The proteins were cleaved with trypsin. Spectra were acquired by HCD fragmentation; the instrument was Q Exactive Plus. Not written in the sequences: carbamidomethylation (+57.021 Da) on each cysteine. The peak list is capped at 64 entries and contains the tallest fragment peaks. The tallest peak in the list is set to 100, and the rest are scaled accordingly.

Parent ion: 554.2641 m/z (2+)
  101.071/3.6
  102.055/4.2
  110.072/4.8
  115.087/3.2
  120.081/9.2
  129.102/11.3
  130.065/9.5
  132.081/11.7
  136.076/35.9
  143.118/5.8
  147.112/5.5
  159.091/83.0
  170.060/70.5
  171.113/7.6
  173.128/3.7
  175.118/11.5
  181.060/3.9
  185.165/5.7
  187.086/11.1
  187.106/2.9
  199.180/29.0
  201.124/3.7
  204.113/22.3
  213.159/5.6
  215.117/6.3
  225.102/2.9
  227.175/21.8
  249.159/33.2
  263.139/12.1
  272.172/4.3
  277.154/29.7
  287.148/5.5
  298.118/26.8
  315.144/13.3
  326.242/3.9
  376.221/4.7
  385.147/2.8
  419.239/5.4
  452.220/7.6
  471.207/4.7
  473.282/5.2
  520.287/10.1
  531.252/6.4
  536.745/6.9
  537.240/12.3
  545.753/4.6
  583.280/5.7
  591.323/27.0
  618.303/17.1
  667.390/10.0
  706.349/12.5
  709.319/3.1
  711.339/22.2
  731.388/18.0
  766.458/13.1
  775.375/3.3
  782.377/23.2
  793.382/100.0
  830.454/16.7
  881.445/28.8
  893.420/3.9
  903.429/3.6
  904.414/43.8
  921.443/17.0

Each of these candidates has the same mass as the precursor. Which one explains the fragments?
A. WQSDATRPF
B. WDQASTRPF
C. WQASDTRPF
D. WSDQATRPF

Option A.

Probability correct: 0.99
Peak labels: 263.139 = y2; 419.239 = y3; 520.287 = y4; 591.323 = y5; 706.349 = y6; 793.382 = y7; 921.443 = y8; 315.144 = b2; 775.375 = y7-H2O; 903.429 = y8-H2O; 904.414 = y8-NH3; 452.220 = y8-H2O^2+; 298.118 = b2-NH3; 385.147 = b3-NH3; 287.148 = a2; 545.753 = parent-NH3^2+; 101.071 = Imm-Q; 120.081 = Imm-F; 159.091 = Imm-W